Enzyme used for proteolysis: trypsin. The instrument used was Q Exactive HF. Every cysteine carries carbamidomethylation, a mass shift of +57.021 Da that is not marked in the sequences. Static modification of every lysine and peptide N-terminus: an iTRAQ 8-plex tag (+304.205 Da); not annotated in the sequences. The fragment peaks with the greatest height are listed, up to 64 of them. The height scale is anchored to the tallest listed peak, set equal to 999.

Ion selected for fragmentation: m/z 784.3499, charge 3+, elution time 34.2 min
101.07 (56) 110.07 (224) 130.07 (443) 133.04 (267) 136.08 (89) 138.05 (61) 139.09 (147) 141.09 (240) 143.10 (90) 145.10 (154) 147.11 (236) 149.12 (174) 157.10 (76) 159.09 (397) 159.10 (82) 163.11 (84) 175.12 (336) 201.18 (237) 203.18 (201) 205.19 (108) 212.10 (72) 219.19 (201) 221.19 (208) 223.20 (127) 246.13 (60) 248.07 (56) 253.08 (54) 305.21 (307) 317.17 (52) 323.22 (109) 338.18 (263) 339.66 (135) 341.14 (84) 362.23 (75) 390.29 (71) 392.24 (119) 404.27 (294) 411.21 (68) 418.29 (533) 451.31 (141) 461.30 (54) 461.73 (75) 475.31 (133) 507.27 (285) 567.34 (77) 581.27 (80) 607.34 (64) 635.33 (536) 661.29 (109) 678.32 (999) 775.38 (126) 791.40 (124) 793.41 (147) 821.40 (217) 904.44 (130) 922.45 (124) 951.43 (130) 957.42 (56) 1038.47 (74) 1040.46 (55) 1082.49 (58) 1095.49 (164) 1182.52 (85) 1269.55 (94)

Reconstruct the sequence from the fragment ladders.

The precursor ion (m/z 784.3499, charge 3+) has a neutral mass of 2350.028 Da.

With water plus a proton (19.018) as the starting point, the y ladder from the C-terminus reads:
y1 175.12: +156.10 = R
y2 338.18: +163.06 = Y
y4 581.27: +243.09 = a gap, perhaps D + Q, or E + N, or G + W
y5 678.32: +97.05 = P
y6 791.40: +113.08 = L/I
y7 951.43: +160.03 = C(+57.02)
y8 1038.47: +87.04 = S
y9 1095.49: +57.02 = G
y10 1182.52: +87.03 = S
y11 1269.55: +87.03 = S
Subtracting the last y ion from MH+: 1081.49 = an unassigned stretch

Starting from a proton (1.007), the b series reads from the N-terminus:
b1 392.24: +391.23 = S with the terminal +304.21
b2 507.27: +115.03 = D
b3 635.33: +128.06 = Q
b4 821.40: +186.07 = W
b5 922.45: +101.05 = T
b6 1082.49: +160.04 = C(+57.02)

Partial sequence: SDQWTCSSGSCLP[243.09]YR. Read L as L or I.

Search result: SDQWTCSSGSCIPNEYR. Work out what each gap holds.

NE weighs 243.086, for the gap of 243.09.
Calculated mass 2350.026 Da; observed 2350.028 Da.

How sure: confident
Assigned peaks: 101.07 (Imm-Q) | 133.04 (Imm-C(cam)) | 136.08 (Imm-Y) | 159.09 (Imm-W) | 175.12 (y1) | 212.10 (internal PN) | 248.07 (internal CS) | 338.18 (y2) | 339.66 (y5++) | 341.14 (internal PNE) | 392.24 (b1) | 507.27 (b2) | 581.27 (y4) | 607.34 (a3) | 635.33 (b3) | 661.29 (y5-NH3) | 678.32 (y5) | 791.40 (y6) | 821.40 (b4) | 904.44 (b5-H2O) | 922.45 (b5) | 951.43 (y7) | 1038.47 (y8) | 1082.49 (b6) | 1095.49 (y9) | 1182.52 (y10) | 1269.55 (y11)